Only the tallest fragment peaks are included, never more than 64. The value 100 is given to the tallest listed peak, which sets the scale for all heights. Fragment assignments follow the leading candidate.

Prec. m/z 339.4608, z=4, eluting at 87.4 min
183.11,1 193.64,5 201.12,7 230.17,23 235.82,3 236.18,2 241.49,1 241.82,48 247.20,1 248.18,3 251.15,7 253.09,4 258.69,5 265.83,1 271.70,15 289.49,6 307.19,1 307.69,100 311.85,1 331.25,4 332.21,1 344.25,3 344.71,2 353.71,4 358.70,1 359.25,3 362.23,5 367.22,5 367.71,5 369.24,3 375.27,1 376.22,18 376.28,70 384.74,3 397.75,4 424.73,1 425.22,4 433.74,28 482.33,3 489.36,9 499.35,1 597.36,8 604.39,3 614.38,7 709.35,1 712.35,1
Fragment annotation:
- 307.69: b3^2
- 376.28: y1
- 433.74: b5^2
- 230.17: tag ion
- 376.22: b4^2
- 489.36: y2
- 597.36: b3-NH3
- 251.15: b4^3
- 614.38: b3
- 289.49: b5^3
- 367.22: b4-H2O^2
- 367.71: b4-NH3^2
- 193.64: b1^2
- 425.22: b5-NH3^2
- 253.09: int(DH)
- 359.25: y1-NH3
- 604.39: y3
- 482.33: b2-NH3
- 424.73: b5-H2O^2
- 499.35: b2
Plausible peptides:
1. [TMT6plex]-RLDHDLK[TMT6plex] - 99%
PTMs: a TMT 6/10/11-plex tag on the N-terminus and a TMT 6/10/11-plex tag on K7
Calculated mass: 1353.8134 Da
Precursor mass error: +0.5 ppm
Explained intensity: 71%
Bonds covered: 6 of 6
Observed mass: 1353.814 Da
Order taken from the database: none

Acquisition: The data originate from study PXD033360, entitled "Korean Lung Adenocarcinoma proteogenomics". Origin (species): Homo sapiens. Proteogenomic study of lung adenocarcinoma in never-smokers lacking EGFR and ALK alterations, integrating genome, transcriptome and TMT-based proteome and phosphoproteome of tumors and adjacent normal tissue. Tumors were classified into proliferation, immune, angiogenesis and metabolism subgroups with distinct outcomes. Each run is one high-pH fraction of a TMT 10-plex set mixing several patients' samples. Conditions of this sample: material: lung tissue; clinical group: never-smoker lung adenocarcinoma without EGFR or ALK alteration; extract: tryptic peptides, high-pH reversed-phase fraction, global proteome; fraction: 20. Proteolysis was carried out with trypsin. The mass spectrometer used was Q Exactive, with HCD as the fragmentation method.